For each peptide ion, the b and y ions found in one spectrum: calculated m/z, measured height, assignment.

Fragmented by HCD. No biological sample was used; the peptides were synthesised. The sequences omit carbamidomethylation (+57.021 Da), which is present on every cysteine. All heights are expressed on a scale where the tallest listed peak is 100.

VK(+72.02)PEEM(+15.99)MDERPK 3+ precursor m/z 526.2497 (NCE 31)
> 147.11 = 9% (y1)
> 244.17 = 4% (y2)
> 265.16 = 1% (y4++)
> 300.19 = 5% (b2)
> 322.67 = 1% (y5++)
> 388.19 = 1% (y6++)
> 400.27 = 1% (y3)
> 401.69 = 1% (b6++)
> 526.29 = 100% (b4)
> 529.31 = 2% (y4)
> 590.75 = 1% (y9++)
> 639.28 = 10% (y10++)
> 644.34 = 2% (y5)
> 655.33 = 1% (b5)
> 667.29 = 1% (b10++)
> 739.34 = 5% (y11++)
> 775.38 = 2% (y6)
> 802.37 = 1% (b6)
> 922.41 = 1% (y7)
> 1051.45 = 1% (y8)

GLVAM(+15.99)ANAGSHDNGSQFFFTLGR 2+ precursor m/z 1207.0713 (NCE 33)
> 171.11 = 33% (b2)
> 175.12 = 41% (y1)
> 232.14 = 56% (y2)
> 270.18 = 69% (b3)
> 341.22 = 35% (b4)
> 345.22 = 40% (y3)
> 446.27 = 79% (y4)
> 488.25 = 12% (b5)
> 559.29 = 7% (b6)
> 593.34 = 62% (y5)
> 740.41 = 62% (y6)
> 763.36 = 20% (y13++)
> 835.39 = 11% (y15++)
> 870.91 = 6% (y16++)
> 887.48 = 42% (y7)
> 910.90 = 12% (b18++)
> 927.93 = 15% (y17++)
> 963.45 = 16% (y18++)
> 1015.54 = 32% (y8)
> 1072.48 = 13% (y20++)
> 1102.57 = 23% (y9)
> 1140.51 = 8% (b12)
> 1159.59 = 48% (y10)
> 1254.55 = 8% (b13)
> 1273.63 = 100% (y11)
> 1388.66 = 88% (y12)
> 1525.72 = 67% (y13)
> 1612.75 = 29% (y14)
> 1669.77 = 75% (y15)
> 1740.81 = 41% (y16)
> 1854.85 = 26% (y17)
> 1925.89 = 14% (y18)

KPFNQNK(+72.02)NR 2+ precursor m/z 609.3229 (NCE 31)
> 175.12 = 18% (y1)
> 226.15 = 31% (b2)
> 289.16 = 7% (y2)
> 365.19 = 1% (b6++)
> 373.22 = 10% (b3)
> 423.21 = 3% (y6++)
> 487.27 = 3% (b4)
> 489.28 = 10% (y3)
> 496.75 = 7% (y7++)
> 545.28 = 99% (y8++)
> 603.32 = 22% (y4)
> 615.32 = 1% (b5)
> 729.37 = 1% (b6)
> 731.38 = 17% (y5)
> 845.42 = 59% (y6)
> 929.48 = 6% (b7)
> 992.49 = 53% (y7)
> 1043.53 = 4% (b8)
> 1089.54 = 100% (y8)

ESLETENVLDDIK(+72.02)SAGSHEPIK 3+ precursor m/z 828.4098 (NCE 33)
> 147.11 = 87% (y1)
> 217.08 = 32% (b2)
> 260.20 = 29% (y2)
> 330.17 = 53% (b3)
> 357.25 = 34% (y3)
> 563.30 = 20% (y10++)
> 767.40 = 29% (y7)
> 791.41 = 26% (y14++)
> 838.44 = 36% (y8)
> 902.41 = 18% (b8)
> 925.47 = 100% (y9)
> 1125.59 = 82% (y10)
> 1353.70 = 20% (y12)
> 1468.73 = 42% (y13)
> 1581.81 = 29% (y14)

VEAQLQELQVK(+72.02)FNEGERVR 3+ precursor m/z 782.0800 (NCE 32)
> 175.12 = 29% (y1)
> 215.65 = 3% (y3++)
> 229.12 = 89% (b2)
> 274.19 = 7% (y2)
> 280.17 = 5% (y4++)
> 300.16 = 29% (b3)
> 308.68 = 2% (y5++)
> 428.21 = 14% (b4)
> 430.22 = 4% (y7++)
> 430.29 = 11% (y3)
> 503.76 = 3% (y8++)
> 541.30 = 2% (b5)
> 559.33 = 5% (y4)
> 603.81 = 16% (y9++)
> 616.35 = 10% (y5)
> 653.35 = 4% (y10++)
> 717.38 = 10% (y11++)
> 773.92 = 33% (y12++)
> 838.44 = 35% (y13++)
> 893.45 = 4% (b15++)
> 902.47 = 80% (y14++)
> 911.48 = 1% (b8)
> 959.01 = 100% (y15++)
> 1006.51 = 4% (y8)
> 1023.04 = 21% (y16++)
> 1058.56 = 63% (y17++)
> 1123.08 = 14% (y18++)
> 1206.62 = 6% (y9)
> 1433.75 = 2% (y11)

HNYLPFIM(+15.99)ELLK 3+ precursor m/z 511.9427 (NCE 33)
> 147.11 = 22% (y1)
> 252.11 = 38% (b2)
> 260.20 = 14% (y2)
> 415.17 = 89% (b3)
> 503.79 = 12% (y8++)
> 528.26 = 100% (b4)
> 649.36 = 32% (y5)
> 762.44 = 34% (y6)
> 772.38 = 20% (b6)
> 909.51 = 19% (y7)